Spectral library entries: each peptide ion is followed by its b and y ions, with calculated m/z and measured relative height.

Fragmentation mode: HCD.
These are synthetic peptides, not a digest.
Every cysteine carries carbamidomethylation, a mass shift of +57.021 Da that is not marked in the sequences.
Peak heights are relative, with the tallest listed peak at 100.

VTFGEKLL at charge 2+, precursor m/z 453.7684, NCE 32
> (807.461,51) (y7)
> (775.435,7) (b7)
> (706.413,93) (y6)
> (662.351,4) (b6)
> (559.345,100) (y5)
> (534.256,2) (b5)
> (502.324,14) (y4)
> (405.213,2) (b4)
> (404.234,4) (y7²⁺)
> (373.281,54) (y3)
> (353.710,18) (y6²⁺)
> (245.186,8) (y2)
> (201.123,96) (b2)
> (132.102,24) (y1)

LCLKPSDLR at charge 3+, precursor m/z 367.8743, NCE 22
> (715.410,4) (y6)
> (587.315,48) (y5)
> (494.766,100) (y8²⁺)
> (490.262,3) (y4)
> (414.751,18) (y7²⁺)
> (407.710,1) (b7²⁺)
> (403.230,2) (y3)
> (387.206,1) (b3)
> (358.208,7) (y6²⁺)
> (294.161,8) (y5²⁺)
> (288.203,30) (y2)
> (274.122,15) (b2)
> (175.119,1) (y1)

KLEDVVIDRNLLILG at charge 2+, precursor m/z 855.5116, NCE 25
> (1468.837,1) (y13)
> (1408.816,2) (b12)
> (1339.794,1) (y12)
> (1295.732,2) (b11)
> (1224.767,3) (y11)
> (1125.699,6) (y10)
> (1026.631,5) (y9)
> (913.547,4) (y8)
> (912.504,2) (b8)
> (817.996,64) (b14²⁺)
> (798.520,4) (y7)
> (797.477,3) (b7)
> (761.454,100) (b13²⁺)
> (704.912,48) (b12²⁺)
> (684.393,4) (b6)
> (648.370,11) (b11²⁺)
> (585.324,6) (b5)
> (486.256,5) (b4)
> (371.229,2) (b3)
> (302.207,3) (y3)
> (242.186,2) (b2)
> (189.123,4) (y2)

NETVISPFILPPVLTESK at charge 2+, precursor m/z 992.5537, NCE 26
> (1639.967,2) (y15)
> (1540.899,19) (y14)
> (1427.814,55) (y13)
> (1340.782,86) (y12)
> (1243.730,5) (y11)
> (1114.614,16) (b10)
> (1096.661,9) (y10)
> (1001.530,11) (b9)
> (983.577,36) (y9)
> (888.446,4) (b8)
> (871.011,2) (y16²⁺)
> (870.493,100) (y8)
> (820.487,2) (y15²⁺)
> (773.440,3) (y7)
> (741.378,2) (b7)
> (714.411,6) (y13²⁺)
> (670.895,6) (y12²⁺)
> (644.325,31) (b6)
> (577.319,5) (y5)
> (557.293,29) (b5)
> (464.235,5) (y4)
> (444.209,39) (b4)
> (363.187,2) (y3)
> (345.140,16) (b3)
> (244.093,18) (b2)
> (234.145,2) (y2)

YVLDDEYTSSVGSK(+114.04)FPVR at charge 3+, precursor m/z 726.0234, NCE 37
> (1570.786,1) (y13)
> (1441.743,11) (y12)
> (1278.680,36) (y11)
> (1177.632,44) (y10)
> (1090.600,33) (y9)
> (1003.568,26) (y8)
> (904.500,100) (y7)
> (847.478,20) (y6)
> (760.446,12) (y5)
> (735.320,3) (b6)
> (518.309,32) (y4)
> (502.288,3) (y8²⁺)
> (491.250,4) (b4)
> (452.754,2) (y7²⁺)
> (424.243,1) (y6²⁺)
> (380.727,2) (y5²⁺)
> (376.223,2) (b3)
> (371.240,44) (y3)
> (274.187,2) (y2)
> (263.139,37) (b2)
> (175.119,19) (y1)

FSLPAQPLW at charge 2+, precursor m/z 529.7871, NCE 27
> (854.477,24) (b8)
> (741.393,16) (b7)
> (711.382,32) (y6)
> (644.340,69) (b6)
> (516.282,6) (b5)
> (415.234,86) (y3)
> (318.181,16) (y2)
> (235.108,12) (b2)
> (205.097,100) (y1)

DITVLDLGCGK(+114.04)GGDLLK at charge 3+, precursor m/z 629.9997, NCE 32
> (1459.757,16) (y13)
> (1400.684,1) (b13)
> (1346.673,30) (y12)
> (1231.646,24) (y11)
> (1118.562,100) (y10)
> (1061.541,35) (y9)
> (1044.503,3) (b10)
> (901.510,53) (y8)
> (844.489,14) (y7)
> (830.440,29) (y15²⁺)
> (779.917,21) (y14²⁺)
> (730.382,92) (y13²⁺)
> (673.840,48) (y12²⁺)
> (657.345,2) (b6)
> (616.327,56) (y11²⁺)
> (602.351,69) (y6)
> (559.785,37) (y10²⁺)
> (545.329,11) (y5)
> (542.318,5) (b5)
> (531.274,20) (y9²⁺)
> (488.308,5) (y4)
> (451.259,5) (y8²⁺)
> (429.234,34) (b4)
> (422.748,4) (y7²⁺)
> (373.281,15) (y3)
> (330.166,36) (b3)
> (260.197,19) (y2)
> (229.118,86) (b2)
> (187.144,3) (y3²⁺)
> (147.113,27) (y1)

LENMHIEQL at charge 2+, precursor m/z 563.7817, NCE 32
> (1013.472,17) (y8)
> (995.461,24) (b8)
> (884.429,35) (y7)
> (867.403,81) (b7)
> (770.387,4) (y6)
> (738.360,34) (b6)
> (639.346,16) (y5)
> (625.276,100) (b5)
> (498.234,2) (b8²⁺)
> (488.217,4) (b4)
> (442.718,7) (y7²⁺)
> (434.205,8) (b7²⁺)
> (369.684,2) (b6²⁺)
> (357.177,12) (b3)
> (313.142,2) (b5²⁺)
> (260.160,12) (y2)
> (243.134,84) (b2)
> (132.102,30) (y1)

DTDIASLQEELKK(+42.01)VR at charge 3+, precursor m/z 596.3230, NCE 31
> (1271.732,2) (y10)
> (1184.700,2) (y9)
> (1071.616,15) (y8)
> (943.557,18) (y7)
> (836.467,2) (y14²⁺)
> (814.515,11) (y6)
> (785.944,37) (y13²⁺)
> (728.430,25) (y12²⁺)
> (685.472,8) (y5)
> (671.888,100) (y11²⁺)
> (636.370,50) (y10²⁺)
> (592.854,12) (y9²⁺)
> (572.388,8) (y4)
> (536.311,12) (y8²⁺)
> (516.230,2) (b5)
> (445.193,2) (b4)
> (444.293,8) (y3)
> (332.109,25) (b3)
> (274.187,4) (y2)
> (217.082,12) (b2)
> (175.119,5) (y1)

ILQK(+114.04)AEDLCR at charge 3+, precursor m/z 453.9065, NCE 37
> (1005.478,21) (y7)
> (763.340,100) (y6)
> (692.303,62) (y5)
> (563.261,77) (y4)
> (503.243,4) (y7²⁺)
> (448.234,87) (y3)
> (355.234,4) (b3)
> (335.150,37) (y2)
> (227.175,16) (b2)
> (224.620,1) (y3²⁺)
> (175.119,31) (y1)